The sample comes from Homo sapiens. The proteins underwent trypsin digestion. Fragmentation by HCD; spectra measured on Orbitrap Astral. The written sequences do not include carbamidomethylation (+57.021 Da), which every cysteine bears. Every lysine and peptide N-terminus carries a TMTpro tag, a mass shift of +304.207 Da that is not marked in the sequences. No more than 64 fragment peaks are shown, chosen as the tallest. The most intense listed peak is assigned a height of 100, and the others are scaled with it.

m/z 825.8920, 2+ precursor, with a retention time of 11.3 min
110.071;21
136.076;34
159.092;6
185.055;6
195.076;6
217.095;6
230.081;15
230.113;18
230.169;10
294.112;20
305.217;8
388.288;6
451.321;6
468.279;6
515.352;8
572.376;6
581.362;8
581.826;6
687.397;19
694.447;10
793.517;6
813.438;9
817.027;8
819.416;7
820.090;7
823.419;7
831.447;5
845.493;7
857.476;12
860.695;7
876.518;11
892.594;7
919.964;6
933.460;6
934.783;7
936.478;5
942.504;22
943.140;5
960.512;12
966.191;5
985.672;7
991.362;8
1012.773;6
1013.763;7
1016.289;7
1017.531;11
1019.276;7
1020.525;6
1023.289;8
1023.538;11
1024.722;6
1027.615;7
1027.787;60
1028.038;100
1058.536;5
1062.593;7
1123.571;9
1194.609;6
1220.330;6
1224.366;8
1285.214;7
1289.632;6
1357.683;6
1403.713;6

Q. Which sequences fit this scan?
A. PLGDWSYAYM[Oxidation]Q
Est. probability: 0.99

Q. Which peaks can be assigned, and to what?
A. 136.08 is Y immonium | 942.50 is b6-H2O | 294.11 is y2 | 687.40 is b4 | 230.11 is y2-CH4SO | 960.51 is b6 | 1123.57 is b7 | 305.22 is whole tag | 515.35 is b2 | 159.09 is W immonium | 1357.68 is b9 | 1194.61 is b8 | 572.38 is b3

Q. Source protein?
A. Delta-1-pyrroline-5-carboxylate dehydrogenase, mitochondrial (ALDH4A1, P30038), residues 553 to 563.

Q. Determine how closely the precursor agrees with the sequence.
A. Calculated m/z: 825.8933; error: -1.6 ppm.